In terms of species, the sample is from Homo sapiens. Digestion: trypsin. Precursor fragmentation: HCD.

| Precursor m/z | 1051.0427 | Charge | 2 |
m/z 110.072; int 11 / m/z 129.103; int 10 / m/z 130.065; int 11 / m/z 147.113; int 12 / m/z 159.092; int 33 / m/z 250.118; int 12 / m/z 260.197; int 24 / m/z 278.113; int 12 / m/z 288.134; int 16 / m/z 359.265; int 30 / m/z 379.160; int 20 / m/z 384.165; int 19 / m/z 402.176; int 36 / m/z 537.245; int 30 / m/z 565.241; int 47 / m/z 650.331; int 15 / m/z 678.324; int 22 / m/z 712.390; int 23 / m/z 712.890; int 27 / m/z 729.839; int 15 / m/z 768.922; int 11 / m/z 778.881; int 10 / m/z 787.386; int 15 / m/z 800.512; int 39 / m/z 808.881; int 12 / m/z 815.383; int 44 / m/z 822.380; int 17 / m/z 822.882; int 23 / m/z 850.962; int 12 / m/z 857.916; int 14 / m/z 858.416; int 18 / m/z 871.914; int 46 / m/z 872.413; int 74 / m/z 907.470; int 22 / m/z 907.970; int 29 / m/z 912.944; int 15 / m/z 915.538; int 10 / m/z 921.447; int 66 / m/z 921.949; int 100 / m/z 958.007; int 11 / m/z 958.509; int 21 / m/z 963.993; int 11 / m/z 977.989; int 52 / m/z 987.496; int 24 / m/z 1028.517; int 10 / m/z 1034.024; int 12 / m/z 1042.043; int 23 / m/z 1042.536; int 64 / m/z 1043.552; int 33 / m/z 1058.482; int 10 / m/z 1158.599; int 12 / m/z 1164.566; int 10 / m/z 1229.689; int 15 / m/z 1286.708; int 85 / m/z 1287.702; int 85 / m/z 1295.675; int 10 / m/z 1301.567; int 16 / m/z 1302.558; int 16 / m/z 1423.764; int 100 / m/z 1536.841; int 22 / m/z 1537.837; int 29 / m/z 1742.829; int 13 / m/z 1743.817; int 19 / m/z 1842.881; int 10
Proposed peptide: WTNYIHGWQDRWVVLK
Estimated probability: 99%
Next best: none in contention
Modifications: none
Precursor error: +0.7 ppm
Share of listed intensity explained: 85%
Bonds covered: 14 of 15
From protein: Ceramide transfer protein (CERT1, Q9Y5P4)
Location: 33-48
Species: Homo sapiens
Order not shown by the fragments: R11-W12
Ion assignments:
mz,ion
110.072,imm H
129.103,y1-H2O+
147.113,y1+
159.092,imm W
250.118,internal NY-CO
260.197,y2+
278.113,internal NY
288.134,b2+
359.265,y3+
379.160,internal TNY
384.165,b3-H2O+
402.176,b3+
537.245,a4+
565.241,b4+
650.331,a5+
678.324,b5+
712.390,y11++
712.890,y11++ M+1
768.922,y12++
787.386,a6+
800.512,y6+
815.383,b6+
822.380,b12++
822.882,b12++ M+1
871.914,b13++
872.413,b7+
907.470,y14++
907.970,y14++ M+1
912.944,b14-NH3++
915.538,y7+
921.447,b14++
921.949,b14++ M+1
958.007,y15++
958.509,y15++ M+1
977.989,b15++
1042.043,prec-H2O++
1042.536,prec-NH3++
1058.482,b8+
1229.689,y9+
1286.708,y10+
1287.702,y10+ M+1
1301.567,b10+
1423.764,y11+
1536.841,y12+
1537.837,y12+ M+1
1742.829,b13+